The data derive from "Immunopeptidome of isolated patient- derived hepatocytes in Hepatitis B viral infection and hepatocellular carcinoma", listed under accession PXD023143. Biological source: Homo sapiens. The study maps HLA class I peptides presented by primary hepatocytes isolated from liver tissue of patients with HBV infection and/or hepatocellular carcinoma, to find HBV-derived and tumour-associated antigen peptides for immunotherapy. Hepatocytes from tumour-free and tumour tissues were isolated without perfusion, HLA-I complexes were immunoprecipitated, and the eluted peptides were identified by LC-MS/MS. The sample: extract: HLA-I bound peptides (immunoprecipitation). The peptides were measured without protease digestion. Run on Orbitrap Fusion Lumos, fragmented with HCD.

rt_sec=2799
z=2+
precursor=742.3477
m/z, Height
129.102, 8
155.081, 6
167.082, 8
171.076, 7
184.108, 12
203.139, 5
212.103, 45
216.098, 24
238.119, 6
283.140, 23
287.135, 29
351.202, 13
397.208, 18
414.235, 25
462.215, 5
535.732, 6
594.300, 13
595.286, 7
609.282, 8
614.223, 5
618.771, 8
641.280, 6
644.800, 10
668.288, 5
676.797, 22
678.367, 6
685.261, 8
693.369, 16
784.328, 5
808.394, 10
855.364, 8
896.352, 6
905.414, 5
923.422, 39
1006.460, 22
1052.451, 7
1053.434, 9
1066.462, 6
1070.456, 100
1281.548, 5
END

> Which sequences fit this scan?
TNAVAHVDDM(ox)PNAL
Reliability: near certain
Next best: none close

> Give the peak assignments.
184.11 -> internal PN-28 | 203.14 -> y2 | 212.10 -> internal PN | 216.10 -> b2 | 283.14 -> internal PNA | 287.14 -> b3 | 397.21 -> y4-17 | 414.24 -> y4 | 462.22 -> b9^2+ | 535.73 -> b10^2+ | 594.30 -> b6 | 641.28 -> b12^2+ | 668.29 -> b13-17^2+ | 676.80 -> b13^2+ | 693.37 -> b7 | 808.39 -> b8 | 905.41 -> b9-18 | 923.42 -> b9 | 1006.46 -> b10-64 | 1052.45 -> b10-18 | 1053.43 -> b10-17 | 1070.46 -> b10 | 1281.55 -> b12

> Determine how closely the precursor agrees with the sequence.
A theoretical m/z of 742.3459 puts the error at +2.4 ppm.

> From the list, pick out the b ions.
b2, b3, b6, b7, b8, b9, b10, b12 and b13.